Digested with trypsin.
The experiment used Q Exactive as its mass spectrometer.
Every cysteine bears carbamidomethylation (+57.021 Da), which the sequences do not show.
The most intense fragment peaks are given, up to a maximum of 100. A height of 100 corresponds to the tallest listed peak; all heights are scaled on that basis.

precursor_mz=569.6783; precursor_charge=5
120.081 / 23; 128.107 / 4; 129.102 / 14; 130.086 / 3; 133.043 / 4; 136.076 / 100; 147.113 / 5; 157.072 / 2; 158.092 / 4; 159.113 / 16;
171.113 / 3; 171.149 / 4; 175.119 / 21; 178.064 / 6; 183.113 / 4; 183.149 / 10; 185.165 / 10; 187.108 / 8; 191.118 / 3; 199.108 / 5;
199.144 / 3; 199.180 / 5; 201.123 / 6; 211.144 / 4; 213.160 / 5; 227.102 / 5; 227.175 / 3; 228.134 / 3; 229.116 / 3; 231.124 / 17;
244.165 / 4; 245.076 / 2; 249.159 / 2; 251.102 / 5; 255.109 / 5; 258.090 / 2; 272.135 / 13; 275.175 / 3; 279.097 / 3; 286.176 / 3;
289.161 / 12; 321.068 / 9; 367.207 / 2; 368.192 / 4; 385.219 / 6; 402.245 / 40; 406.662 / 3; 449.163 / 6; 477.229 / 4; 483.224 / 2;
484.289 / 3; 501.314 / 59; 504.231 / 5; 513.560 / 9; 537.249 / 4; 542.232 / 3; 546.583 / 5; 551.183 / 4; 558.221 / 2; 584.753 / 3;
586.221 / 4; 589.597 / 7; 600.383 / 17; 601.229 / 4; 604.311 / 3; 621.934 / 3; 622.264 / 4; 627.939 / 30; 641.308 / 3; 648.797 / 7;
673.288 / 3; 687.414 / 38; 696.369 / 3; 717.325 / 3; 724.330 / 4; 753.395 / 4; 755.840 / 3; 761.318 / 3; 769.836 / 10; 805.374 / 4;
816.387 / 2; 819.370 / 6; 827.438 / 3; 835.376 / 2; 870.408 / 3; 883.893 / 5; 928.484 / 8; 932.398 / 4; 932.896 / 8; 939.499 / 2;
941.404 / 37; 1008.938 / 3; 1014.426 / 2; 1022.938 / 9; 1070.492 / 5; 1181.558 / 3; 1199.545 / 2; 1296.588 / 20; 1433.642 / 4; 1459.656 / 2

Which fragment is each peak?
175.12,y1
289.16,y2
402.25,y3
501.31,y4
600.38,y5
687.41,y6
321.07,b2
449.16,b3
586.22,b4
406.66,b6²⁺
584.75,b9²⁺
769.84,b12²⁺
513.56,b12³⁺
819.37,b13²⁺
546.58,b13³⁺
883.89,b14²⁺
589.60,b14³⁺
941.40,b15²⁺
627.94,b15³⁺
1022.94,b16²⁺
158.09,y1-NH3
272.14,y2-NH3
385.22,y3-NH3
484.29,y4-NH3
761.32,b12-NH3²⁺
932.40,b15-H2O²⁺
932.90,b15-NH3²⁺
1014.43,b16-NH3²⁺
133.04,a1
159.11,int SV-CO
171.15,int VV-CO
183.11,int LS-H2O
183.15,int LP-CO
185.17,int VL-CO
187.11,int SV
199.11,int PE-CO
199.14,int VV
201.12,int LS
211.14,int LP
213.16,int VL
227.10,int PE
228.13,int LN
229.12,int VE
245.08,int ED
251.10,int DY-CO
258.09,int PC
279.10,int DY
286.18,int SVV
601.23,int PCVED
696.37,int PEAERL
136.08,immonium Y

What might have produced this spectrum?
CCKHPEAERLPCVEDYLSVVLNR [very high, 99%]

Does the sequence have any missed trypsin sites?
The chain stayed uncut after K3 and R9, which makes 2.

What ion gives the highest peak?
The ion observed at m/z 136.076 is immonium Y. It represents the immonium ion of tyrosine.